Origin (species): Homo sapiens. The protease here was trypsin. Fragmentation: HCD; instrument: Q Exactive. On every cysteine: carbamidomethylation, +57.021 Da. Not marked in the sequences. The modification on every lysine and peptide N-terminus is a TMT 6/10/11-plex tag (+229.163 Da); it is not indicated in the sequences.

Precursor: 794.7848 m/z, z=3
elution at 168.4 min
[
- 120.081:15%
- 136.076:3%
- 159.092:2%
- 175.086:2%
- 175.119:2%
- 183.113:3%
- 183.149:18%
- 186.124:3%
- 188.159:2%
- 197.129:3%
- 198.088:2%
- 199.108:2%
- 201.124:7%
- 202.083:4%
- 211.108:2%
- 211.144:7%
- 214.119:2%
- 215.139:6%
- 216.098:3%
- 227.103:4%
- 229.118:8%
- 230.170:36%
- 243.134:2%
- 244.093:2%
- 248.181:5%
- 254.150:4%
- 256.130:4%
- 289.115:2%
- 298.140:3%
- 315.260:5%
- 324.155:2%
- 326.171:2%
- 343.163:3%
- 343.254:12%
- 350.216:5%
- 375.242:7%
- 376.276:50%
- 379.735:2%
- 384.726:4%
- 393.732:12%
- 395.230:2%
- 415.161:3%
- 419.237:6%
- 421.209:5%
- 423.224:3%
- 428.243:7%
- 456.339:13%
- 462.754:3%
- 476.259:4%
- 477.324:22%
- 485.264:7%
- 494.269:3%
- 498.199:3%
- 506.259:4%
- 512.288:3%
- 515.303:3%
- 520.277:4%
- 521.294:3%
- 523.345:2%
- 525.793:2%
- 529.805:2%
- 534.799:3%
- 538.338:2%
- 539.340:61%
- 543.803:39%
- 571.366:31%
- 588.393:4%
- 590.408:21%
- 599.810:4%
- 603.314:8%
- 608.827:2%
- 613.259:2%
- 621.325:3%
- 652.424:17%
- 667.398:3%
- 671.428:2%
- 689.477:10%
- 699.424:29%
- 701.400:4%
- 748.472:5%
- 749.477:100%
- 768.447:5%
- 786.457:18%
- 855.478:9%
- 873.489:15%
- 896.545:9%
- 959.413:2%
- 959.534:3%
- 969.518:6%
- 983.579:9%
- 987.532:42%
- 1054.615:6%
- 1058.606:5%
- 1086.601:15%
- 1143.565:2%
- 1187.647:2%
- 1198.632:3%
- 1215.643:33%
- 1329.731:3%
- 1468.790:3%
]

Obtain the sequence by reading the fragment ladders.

Precursor: m/z 794.7848; charge: 3+; neutral mass: 2381.333 Da.

y ions read from the C-terminal end; the starting point is water plus a proton (19.018):
y1 376.276: +357.258 = K(+229.16)
y2 539.340: +163.064 = Y
y3 652.424: +113.084 = L/I
y4 749.477: +97.053 = P
y5 896.545: +147.068 = F
y6 983.579: +87.034 = S
y7 1054.615: +71.036 = A
Subtracting the last y ion from MH+: 1327.72 = a gap that this step does not resolve

b-ion ladder, read starting at the N-terminus, from a single proton (1.007):
b1 343.254: +342.247 = L/I with the terminal +229.16
b2 456.339: +113.085 = L/I
b3 571.366: +115.027 = D
b4 699.424: +128.058 = Q
b5 786.457: +87.033 = S
b6 873.489: +87.032 = S
b7 987.532: +114.043 = N
b8 1086.601: +99.069 = V
b9 1215.643: +129.042 = E

Across the two ladders, b 1215.643 to the complement of y 1054.615: 113.09 = L/I

The matched sequence, IIDQSSNVEIASFPIYK, has a theoretical mass of 2381.325 Da. These steps cannot tell L from I.

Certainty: 0.99
Annotation:
| m/z | ion |
|---|---|
| 749.477 | y(4) |
| 539.340 | y(2) |
| 376.276 | y(1) |
| 987.532 | b(7) |
| 230.170 | tag ion |
| 1215.643 | b(9) |
| 571.366 | b(3) |
| 699.424 | b(4) |
| 786.457 | b(5) |
| 183.149 | internal PI-CO |
| 652.424 | y(3) |
| 873.489 | b(6) |
| 1086.601 | b(8) |
| 120.081 | imm. F |
| 456.339 | b(2) |
| 343.254 | b(1) |
| 983.579 | y(6) |
| 855.478 | b(6)-H2O |
| 896.545 | y(5) |
| 229.118 | internal ID |
| 211.144 | internal PI |
| 375.242 | y(4)++ |
| 201.124 | internal ID-CO |
| 215.139 | internal EI-CO |
| 1054.615 | y(7) |
| 969.518 | b(7)-H2O |
| 768.447 | b(5)-H2O |
| 315.260 | a(1) |
| 1058.606 | a(8) |
| 202.083 | internal SN |
| 343.163 | internal NVE |
| 136.076 | imm. Y |
| 1468.790 | b(12)-H2O |
| 959.534 | a(7) |
| 216.098 | internal QS |
| 186.124 | internal NV-CO |
| 214.119 | internal NV |
| 671.428 | a(4) |
| 198.088 | internal QS-H2O |
| 1187.647 | a(9) |
| 243.134 | internal EI |
| 244.093 | internal DQ |
| 289.115 | internal SSN |